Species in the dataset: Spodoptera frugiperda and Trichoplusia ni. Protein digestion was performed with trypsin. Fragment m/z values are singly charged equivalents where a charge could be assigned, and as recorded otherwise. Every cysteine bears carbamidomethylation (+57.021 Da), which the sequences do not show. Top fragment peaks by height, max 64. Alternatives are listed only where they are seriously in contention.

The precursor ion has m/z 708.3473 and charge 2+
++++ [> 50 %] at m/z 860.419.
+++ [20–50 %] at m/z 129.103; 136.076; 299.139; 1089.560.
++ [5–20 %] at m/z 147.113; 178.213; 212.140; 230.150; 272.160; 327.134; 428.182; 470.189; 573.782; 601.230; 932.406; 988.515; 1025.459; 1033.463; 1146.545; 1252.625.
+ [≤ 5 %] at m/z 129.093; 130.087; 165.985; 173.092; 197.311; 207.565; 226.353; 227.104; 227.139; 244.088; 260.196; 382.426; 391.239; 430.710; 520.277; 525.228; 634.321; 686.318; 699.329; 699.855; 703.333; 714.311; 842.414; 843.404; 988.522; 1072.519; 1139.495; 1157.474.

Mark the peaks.
129.103 y1-H2O; 130.087 y1-NH3; 136.076 imm Y; 147.113 y1; 212.140 internal TK-H2O; 227.104 internal PE; 230.150 internal TK; 260.196 y2; 299.139 a2; 327.134 b2; 391.239 y3; 428.182 b3; 430.710 y7++; 470.189 internal PENE; 520.277 y4; 601.230 internal PENEM; 634.321 y5; 714.311 internal PENEML; 842.414 y7-H2O; 860.419 y7; 988.515 y8; 1025.459 b8; 1089.560 y9; 1252.625 y10

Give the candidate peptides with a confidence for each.
YYTKPENEMLK
Assignment confidence: 0.99
Next best: none

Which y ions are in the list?
y1, y2, y3, y4, y5, y7, y8, y9 and y10.